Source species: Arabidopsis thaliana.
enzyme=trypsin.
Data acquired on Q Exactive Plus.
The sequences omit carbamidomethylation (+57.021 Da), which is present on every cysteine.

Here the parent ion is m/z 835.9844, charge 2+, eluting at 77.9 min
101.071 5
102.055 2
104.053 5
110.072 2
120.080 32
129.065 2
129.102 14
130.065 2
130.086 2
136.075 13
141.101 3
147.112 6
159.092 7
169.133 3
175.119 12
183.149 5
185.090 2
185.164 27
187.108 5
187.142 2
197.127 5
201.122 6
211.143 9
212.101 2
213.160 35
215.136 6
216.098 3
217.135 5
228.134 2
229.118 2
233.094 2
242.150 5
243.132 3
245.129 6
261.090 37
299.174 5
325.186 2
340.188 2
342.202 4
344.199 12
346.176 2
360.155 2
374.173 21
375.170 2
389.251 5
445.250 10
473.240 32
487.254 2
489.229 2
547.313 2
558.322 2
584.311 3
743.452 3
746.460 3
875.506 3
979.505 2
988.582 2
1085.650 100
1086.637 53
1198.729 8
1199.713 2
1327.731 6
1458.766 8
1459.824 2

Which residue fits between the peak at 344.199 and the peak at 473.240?
For a gap of 129.041, the match is glutamate (E), with residue mass 129.043.

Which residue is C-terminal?
R, arginine.

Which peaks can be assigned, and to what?
175.119: y1 | 389.251: y3 | 746.460: y6 | 875.506: y7 | 988.582: y8 | 1085.650: y9 | 1198.729: y10 | 213.160: b2 | 344.199: b3 | 473.240: b4 | 185.164: a2 | 445.250: a4 | 183.149: IP-CO internal | 211.143: IP internal | 233.094: ME-CO internal | 243.132: EI internal | 261.090: ME internal | 340.188: EIP internal | 374.173: IME internal | 584.311: PLELM internal | 102.055: imm(E) | 104.053: imm(M)

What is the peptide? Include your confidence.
{"VIMEIPLELMITIR": "99%"}

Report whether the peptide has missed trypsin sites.
Zero missed sites.

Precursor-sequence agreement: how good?
Theoretical m/z = 835.9828, thus error = +1.9 ppm.

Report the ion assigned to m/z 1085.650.
The identity of the m/z 1085.650 peak is y9: the last 9 residues (PLELMITIR), charge 1+.

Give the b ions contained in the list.
b2, b3 and b4.